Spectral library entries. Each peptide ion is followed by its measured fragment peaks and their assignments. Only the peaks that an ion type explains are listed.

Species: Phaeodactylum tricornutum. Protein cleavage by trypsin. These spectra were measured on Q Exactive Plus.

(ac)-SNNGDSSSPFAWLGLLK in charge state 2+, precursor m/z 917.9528
129.102 34 y1-H2O+
130.049 8 b1+
130.086 24 y1-NH3+
147.112 57 y1+
159.091 9 imm W
172.071 10 internal NG
226.081 43 b2-H2O+
229.093 24 internal NN
244.092 8 b2+
260.195 41 y2+
284.195 20 internal LGL
287.097 7 internal NGD
316.165 27 internal PFA
340.123 10 b3-H2O+
341.107 9 b3-NH3+
357.189 7 internal WLG
358.134 13 b3+
373.278 7 y3+
398.129 8 b4-NH3+
403.199 7 internal SPFA
415.155 33 b4+
430.300 94 y4+
502.243 23 internal PFAW
512.173 31 b5-H2O+
513.157 31 b5-NH3+
530.182 11 b5+
543.385 82 y5+
600.187 28 b6-NH3+
615.329 8 internal PFAWL
617.212 22 b6+
672.347 13 internal PFAWLG
729.465 49 y6+
800.499 27 y7+
1044.622 100 y9+
1131.662 38 y10+
1218.686 29 y11+
1305.711 31 y12+
ID confidence: 99%

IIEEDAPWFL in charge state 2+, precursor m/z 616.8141
86.097 73 imm L/I
88.040 1 imm D
102.055 2 imm E
120.081 100 imm F
132.102 10 y1+
159.091 10 imm W
199.180 16 a2+
227.175 6 b2+
243.134 2 internal IE
256.145 9 internal PW-CO
259.091 1 internal EE
279.170 15 y2+
284.139 13 internal PW
356.218 1 b3+
445.156 7 internal EEDA
600.286 1 b5+
671.321 4 b6+
ID confidence: 99%